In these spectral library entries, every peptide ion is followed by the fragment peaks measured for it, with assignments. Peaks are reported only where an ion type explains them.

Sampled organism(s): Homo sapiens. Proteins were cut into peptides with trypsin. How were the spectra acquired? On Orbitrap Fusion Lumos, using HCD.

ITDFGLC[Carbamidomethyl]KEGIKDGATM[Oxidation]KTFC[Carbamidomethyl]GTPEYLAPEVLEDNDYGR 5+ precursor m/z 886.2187
120.08 5 imm F
136.08 45 imm Y
141.10 3 internal AP-CO
158.09 3 y1-NH3
169.10 4 internal AP
175.12 7 y1
187.14 14 a2
199.11 41 internal TP
215.14 13 b2
227.10 100 internal PE
232.14 7 y2
244.13 5 internal KD
289.13 4 internal C[Carbamidomethyl]K
298.14 7 internal APE
312.16 6 b3-H2O
319.11 4 internal C[Carbamidomethyl]GT
320.12 3 internal DFG
326.17 28 internal PEV
330.17 9 b3
378.18 4 y3-NH3
390.17 21 internal PEY
395.20 41 y3
421.17 4 internal TDFG
439.26 4 internal PEVL
510.23 5 y4
534.26 7 b5
607.25 3 y5-NH3
624.28 30 y5
647.34 4 b6
653.80 11 y11(2+)
739.30 30 y6
868.34 48 y7
925.43 4 b25(3+)
981.43 50 y8
1064.51 7 b9
1080.50 29 y9
1121.54 5 b10
1149.54 3 b31(3+)
1191.53 5 y10-H2O
1209.54 11 y10
1234.61 8 b11
1266.08 4 b23-NH3(2+)
1274.60 6 b23(2+)
1289.58 4 y11-NH3
1306.59 42 y11
1377.62 4 y12
1477.73 3 b13
How sure: 0.99